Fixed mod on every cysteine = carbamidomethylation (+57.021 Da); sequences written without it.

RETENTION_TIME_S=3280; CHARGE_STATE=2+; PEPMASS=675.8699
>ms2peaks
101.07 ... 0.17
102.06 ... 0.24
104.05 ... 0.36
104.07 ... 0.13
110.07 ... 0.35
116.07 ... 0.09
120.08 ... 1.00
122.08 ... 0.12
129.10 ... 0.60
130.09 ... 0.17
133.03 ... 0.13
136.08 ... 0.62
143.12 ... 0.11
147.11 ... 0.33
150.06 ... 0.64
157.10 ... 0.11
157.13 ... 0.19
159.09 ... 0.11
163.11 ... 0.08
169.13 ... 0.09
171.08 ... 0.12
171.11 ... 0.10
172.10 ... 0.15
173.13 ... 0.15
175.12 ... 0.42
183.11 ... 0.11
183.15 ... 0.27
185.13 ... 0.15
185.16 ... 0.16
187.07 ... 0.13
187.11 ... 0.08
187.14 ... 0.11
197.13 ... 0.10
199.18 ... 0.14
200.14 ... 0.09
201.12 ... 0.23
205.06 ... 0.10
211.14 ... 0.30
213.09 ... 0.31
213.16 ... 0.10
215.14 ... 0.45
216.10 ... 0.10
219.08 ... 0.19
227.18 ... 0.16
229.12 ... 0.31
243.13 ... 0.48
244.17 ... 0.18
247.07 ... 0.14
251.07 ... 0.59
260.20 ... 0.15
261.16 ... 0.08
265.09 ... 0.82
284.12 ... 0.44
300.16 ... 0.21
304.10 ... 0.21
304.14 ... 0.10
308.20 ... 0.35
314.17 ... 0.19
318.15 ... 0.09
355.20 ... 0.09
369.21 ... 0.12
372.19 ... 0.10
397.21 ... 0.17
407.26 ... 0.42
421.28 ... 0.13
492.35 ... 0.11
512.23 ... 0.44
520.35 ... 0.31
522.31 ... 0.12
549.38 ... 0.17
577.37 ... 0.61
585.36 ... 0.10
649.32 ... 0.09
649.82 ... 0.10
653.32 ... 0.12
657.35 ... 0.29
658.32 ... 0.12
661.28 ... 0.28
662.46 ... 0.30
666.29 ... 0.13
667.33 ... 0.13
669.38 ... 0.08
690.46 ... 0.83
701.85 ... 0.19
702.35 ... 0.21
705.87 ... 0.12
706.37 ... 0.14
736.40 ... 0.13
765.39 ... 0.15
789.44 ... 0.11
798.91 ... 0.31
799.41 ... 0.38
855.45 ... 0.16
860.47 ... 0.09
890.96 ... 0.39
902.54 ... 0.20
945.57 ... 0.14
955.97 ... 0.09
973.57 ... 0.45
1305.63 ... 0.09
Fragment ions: y1 +M (150.06); y2 +D (265.09); y6 (661.28); b2 +LP (211.14); b3 +P (308.20); b4 +L (421.28); b5 +V (520.35); b6 +G (577.37); b7 +L (690.46); b9 +PD (902.54); b10 +A (973.57); y2-H2O (247.07); a2 (183.15); a5 (492.35); a6 (549.38); a7 (662.46); internal PDA (284.12); internal DAL (300.16); internal LPDA (397.21); internal PDALD (512.23); imm(M) (104.05)
Leading candidate: LPPLVGLPDALDM (99%)
Modified residues: none | Elemental formula: C62H103N13O18S | Monoisotopic mass: 1349.7265 Da | Error: -0.9 ppm | Matched intensity: 33% | Bond coverage: 10 of 12 | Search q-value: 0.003 | Cleavage: one end was not made by the enzyme | Stretches of unproven order: L1-P2, P8-D9

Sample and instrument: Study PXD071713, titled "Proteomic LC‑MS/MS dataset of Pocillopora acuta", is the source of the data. Organism: Pocillopora acuta. Conditions of this sample: material: whole larvae (pool of 10); time: stage 4 settler. Proteolysis: trypsin. Acquisition details: instrument Q Exactive HF, fragmentation HCD.